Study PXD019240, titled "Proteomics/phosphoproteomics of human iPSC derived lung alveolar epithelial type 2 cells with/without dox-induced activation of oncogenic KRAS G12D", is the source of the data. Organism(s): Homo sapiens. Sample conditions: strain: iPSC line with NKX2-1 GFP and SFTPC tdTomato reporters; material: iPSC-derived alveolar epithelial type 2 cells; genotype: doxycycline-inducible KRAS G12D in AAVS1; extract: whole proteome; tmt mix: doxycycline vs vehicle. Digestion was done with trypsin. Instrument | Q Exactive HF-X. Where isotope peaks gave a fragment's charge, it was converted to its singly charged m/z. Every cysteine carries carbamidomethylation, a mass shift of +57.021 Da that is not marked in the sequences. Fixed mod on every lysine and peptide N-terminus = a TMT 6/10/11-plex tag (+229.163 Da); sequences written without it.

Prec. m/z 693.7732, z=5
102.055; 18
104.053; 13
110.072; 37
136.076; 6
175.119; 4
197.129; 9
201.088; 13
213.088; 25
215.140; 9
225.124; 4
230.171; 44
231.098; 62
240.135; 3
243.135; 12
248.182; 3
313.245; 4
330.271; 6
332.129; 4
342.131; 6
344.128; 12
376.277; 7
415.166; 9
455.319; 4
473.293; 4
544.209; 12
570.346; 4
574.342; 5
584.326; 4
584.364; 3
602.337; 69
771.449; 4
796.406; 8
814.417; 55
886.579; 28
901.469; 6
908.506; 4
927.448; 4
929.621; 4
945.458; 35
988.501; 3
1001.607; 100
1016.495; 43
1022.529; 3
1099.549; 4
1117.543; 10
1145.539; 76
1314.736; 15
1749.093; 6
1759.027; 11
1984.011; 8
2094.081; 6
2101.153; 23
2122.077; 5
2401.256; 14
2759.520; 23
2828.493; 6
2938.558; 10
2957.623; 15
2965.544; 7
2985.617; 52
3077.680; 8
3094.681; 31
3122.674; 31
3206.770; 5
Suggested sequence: AKIDDPTDSKPEDWDKPEHIPD (90%)
Protein: Calreticulin (CALR, P27797)
Protein's organism: Homo sapiens
Order taken from the database: A1-D4, P6-D8, S9-K10, P11-D15, K16-I20, P21-D22
Peak identities: 102.055 imm E | 110.072 imm H | 213.088 y2-H2O | 230.171 tag ion | 231.098 y2 | 342.131 internal PED | 570.346 internal DKP | 584.364 internal KPE | 886.579 b4 | 1001.607 b5 | 1314.736 b8 | 1759.027 b10 | 2401.256 b15